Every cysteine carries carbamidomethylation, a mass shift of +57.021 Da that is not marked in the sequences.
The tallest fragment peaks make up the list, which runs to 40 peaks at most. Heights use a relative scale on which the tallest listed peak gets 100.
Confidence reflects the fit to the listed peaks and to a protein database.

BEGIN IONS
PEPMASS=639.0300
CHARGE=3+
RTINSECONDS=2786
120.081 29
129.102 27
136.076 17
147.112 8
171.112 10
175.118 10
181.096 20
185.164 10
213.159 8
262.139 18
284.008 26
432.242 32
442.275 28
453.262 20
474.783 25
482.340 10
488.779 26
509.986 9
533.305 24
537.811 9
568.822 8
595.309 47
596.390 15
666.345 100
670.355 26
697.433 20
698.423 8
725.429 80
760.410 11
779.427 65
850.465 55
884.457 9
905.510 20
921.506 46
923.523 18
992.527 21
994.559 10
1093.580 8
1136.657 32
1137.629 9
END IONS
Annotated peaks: y(1) at 147.112 | y(2) at 262.139 | y(4) at 432.242 | y(5) at 595.309 | y(6) at 666.345 | y(7) at 779.427 | y(8) at 850.465 | y(9) at 921.506 | y(10) at 992.527 | y(11) at 1093.580 | b(4) at 482.340 | b(5) at 596.390 | b(6) at 725.429 | b(8) at 923.523 | b(9) at 994.559 | b(10)(2+) at 533.305 | b(11) at 1136.657 | b(11)(2+) at 568.822 | y(1)-H2O at 129.102 | b(8)-H2O at 905.510 | b(8)-H2O(2+) at 453.262 | b(9)-H2O(2+) at 488.779 | a(6) at 697.433 | internal GL at 171.112 | internal VI-CO at 185.164 | internal VI at 213.159 | immonium Y at 136.076
Proposed peptide: LRVINEPTAAALAYGLDK - very likely, 90%
Share of listed intensity explained: 77%; Bonds covered: 13 of 17; Organism: Homo sapiens

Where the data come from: The sample was taken from Homo sapiens. Tandem mass spectra were obtained by HCD.